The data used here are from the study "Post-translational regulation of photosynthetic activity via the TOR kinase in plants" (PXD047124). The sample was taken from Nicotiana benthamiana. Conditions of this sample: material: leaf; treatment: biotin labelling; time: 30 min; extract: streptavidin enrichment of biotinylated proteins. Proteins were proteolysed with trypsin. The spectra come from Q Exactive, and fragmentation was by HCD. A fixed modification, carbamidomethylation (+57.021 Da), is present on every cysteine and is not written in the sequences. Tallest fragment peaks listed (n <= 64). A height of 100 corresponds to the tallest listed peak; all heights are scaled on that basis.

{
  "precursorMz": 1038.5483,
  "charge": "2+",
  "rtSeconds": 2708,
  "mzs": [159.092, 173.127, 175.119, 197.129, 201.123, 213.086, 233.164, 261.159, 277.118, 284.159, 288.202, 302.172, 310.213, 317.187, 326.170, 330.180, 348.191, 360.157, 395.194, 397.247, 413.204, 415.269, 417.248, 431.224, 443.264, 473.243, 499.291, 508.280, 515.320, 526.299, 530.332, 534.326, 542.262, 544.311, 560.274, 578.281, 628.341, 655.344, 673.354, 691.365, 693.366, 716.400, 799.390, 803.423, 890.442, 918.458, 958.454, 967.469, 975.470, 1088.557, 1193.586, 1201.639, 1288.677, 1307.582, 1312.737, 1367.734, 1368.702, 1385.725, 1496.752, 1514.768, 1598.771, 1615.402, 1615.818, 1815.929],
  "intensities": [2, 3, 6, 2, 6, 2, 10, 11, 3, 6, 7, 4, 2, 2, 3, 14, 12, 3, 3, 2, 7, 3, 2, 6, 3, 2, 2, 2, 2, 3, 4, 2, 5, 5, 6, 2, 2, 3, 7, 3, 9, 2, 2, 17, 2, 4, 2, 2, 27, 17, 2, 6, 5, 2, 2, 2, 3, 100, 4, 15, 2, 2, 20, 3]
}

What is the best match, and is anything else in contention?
{"FLSLTEPSLLGDSGELEIR": "99%"}

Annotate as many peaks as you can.
173.127 internal LS-CO
175.119 y1
201.123 internal LS
233.164 a2
261.159 b2
284.159 internal SLT-H2O
288.202 y2
302.172 internal SLT
330.180 b3-H2O
348.191 b3
417.248 y3
443.264 b4-H2O
530.332 y4
544.311 b5-H2O
673.354 b6-H2O
691.365 b6
693.366 y13 2+
716.400 y6
803.423 y7
918.458 y8
958.454 y9-NH3
975.470 y9
1088.557 y10
1201.639 y11
1288.677 y12
1368.702 y13-NH3
1385.725 y13
1496.752 y14-H2O
1514.768 y14
1598.771 y15-NH3
1615.818 y15
1815.929 y17

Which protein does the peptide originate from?
Heat shock protein 81-1-like (LOC104218452, A0A1U7VZ16, Nicotiana sylvestris), residues 129 to 147 (other genes whose proteins hold it: 1).

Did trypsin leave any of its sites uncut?
It has none.

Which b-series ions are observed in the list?
b2, b3 and b6.

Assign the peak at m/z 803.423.
For m/z 803.423, the assignment is y7: the last 7 residues (SGELEIR), charge 1+.